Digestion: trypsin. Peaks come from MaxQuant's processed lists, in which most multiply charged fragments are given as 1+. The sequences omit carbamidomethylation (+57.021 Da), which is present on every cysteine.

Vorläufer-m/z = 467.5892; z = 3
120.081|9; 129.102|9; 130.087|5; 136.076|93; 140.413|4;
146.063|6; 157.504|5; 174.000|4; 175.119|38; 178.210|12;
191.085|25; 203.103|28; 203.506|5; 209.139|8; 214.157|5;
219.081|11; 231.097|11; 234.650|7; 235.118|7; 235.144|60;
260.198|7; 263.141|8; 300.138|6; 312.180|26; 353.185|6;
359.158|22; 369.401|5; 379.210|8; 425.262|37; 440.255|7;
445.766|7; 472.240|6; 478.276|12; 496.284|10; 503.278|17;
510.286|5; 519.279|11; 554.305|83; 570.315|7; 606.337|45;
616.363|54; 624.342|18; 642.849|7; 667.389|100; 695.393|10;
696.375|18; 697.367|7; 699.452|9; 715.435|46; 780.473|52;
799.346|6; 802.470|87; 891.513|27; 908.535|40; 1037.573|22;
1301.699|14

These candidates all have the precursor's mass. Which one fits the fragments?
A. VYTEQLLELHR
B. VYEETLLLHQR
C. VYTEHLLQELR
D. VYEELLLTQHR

Result: A, VYTEQLLELHR. b and y ion matches: 10 for A, 3 for B, 5 for C and 4 for D.

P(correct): 0.99
Matched peaks: 175.12: y1, 312.18: y2, 425.26: y3, 554.31: y4, 667.39: y5, 780.47: y6, 908.54: y7, 1037.57: y8, 1301.70: y10, 263.14: b2, 891.51: y7-NH3, 445.77: y7-H2O(2+), 510.29: y8-H2O(2+), 235.14: a2, 203.10: int(TE-CO), 231.10: int(TE), 359.16: int(TEQ), 472.24: int(TEQL), 136.08: immonium Y